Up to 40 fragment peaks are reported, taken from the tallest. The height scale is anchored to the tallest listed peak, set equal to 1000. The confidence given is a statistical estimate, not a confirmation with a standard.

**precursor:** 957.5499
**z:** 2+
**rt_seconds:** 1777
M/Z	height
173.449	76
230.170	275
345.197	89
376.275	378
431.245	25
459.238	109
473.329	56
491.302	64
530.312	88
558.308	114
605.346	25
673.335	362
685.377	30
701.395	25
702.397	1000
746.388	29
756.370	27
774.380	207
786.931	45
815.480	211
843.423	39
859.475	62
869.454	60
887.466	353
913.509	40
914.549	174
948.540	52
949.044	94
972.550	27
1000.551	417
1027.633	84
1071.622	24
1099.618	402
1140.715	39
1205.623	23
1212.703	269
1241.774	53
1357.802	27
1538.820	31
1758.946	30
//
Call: [+229.1629]-DNVDTLIVIPNDK[+229.1629]
Reliability: 99%
Modifications: a TMT 6/10/11-plex tag on the N-terminus and a TMT 6/10/11-plex tag on K13
Measured neutral mass: 1913.085 Da
Annotated peaks:
  230.170 tag ion
  345.197 b1
  376.275 y1
  431.245 a2
  459.238 b2
  491.302 y2
  530.312 a3
  558.308 b3
  605.346 y3
  673.335 b4
  685.377 y4-NH3
  702.397 y4
  746.388 a5
  756.370 b5-H2O
  774.380 b5
  815.480 y5
  859.475 a6
  869.454 b6-H2O
  887.466 b6
  914.549 y6
  948.540 p-H2O(2+)
  949.044 p-NH3(2+)
  972.550 a7
  1000.551 b7
  1027.633 y7
  1071.622 a8
  1099.618 b8
  1140.715 y8
  1212.703 b9
  1241.774 y9
  1538.820 b12

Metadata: Sample species: Arabidopsis thaliana. Sample conditions: material: seedling. Digestion of the proteins employed trypsin. MS2 spectra: HCD, acquired on Q Exactive.